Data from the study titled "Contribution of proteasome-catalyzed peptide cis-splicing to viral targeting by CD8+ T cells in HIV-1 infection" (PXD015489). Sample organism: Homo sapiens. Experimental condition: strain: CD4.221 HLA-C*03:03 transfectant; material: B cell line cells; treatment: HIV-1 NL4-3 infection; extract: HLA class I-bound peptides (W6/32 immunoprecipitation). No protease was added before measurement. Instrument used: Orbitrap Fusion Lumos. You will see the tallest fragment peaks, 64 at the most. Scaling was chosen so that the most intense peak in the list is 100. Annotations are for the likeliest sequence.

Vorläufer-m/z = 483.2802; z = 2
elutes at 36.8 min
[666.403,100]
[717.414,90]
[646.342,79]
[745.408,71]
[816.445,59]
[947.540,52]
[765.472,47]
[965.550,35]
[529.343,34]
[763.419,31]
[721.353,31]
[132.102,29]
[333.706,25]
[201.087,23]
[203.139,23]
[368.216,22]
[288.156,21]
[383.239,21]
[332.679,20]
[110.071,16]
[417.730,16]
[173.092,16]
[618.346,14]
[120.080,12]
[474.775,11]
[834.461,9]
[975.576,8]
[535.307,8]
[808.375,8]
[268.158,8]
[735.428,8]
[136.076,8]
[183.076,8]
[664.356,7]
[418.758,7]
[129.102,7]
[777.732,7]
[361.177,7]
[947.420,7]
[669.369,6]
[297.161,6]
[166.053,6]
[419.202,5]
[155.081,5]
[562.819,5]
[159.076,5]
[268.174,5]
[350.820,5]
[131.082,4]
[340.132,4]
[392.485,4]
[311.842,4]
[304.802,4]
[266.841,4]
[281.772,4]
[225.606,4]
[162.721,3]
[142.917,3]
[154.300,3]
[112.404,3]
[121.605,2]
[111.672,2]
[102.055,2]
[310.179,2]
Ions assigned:
mz,ion
102.055,a1
110.071,Imm-H
132.102,y1
173.092,a2
183.076,b2-18
201.087,b2
203.139,y2
288.156,b5-18(2+)
297.161,b5(2+)
332.679,b6(2+)
333.706,y6(2+)
383.239,y7(2+)
417.730,b8(2+)
418.758,y8(2+)
419.202,b4-18
529.343,y5
646.342,b6-18
664.356,b6
666.403,y6
735.428,a7
745.408,b7-18
763.419,b7
765.472,y7
816.445,b8-18
834.461,b8
965.550,precursor
Sequence: EAVHRAVAL (high)
Modifications: none; Calculated monoisotopic mass: 964.5454 Da; Mass error: +0.4 ppm; Explained intensity: 65%; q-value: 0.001; Species: Homo sapiens; Precursor neutral mass: 964.546 Da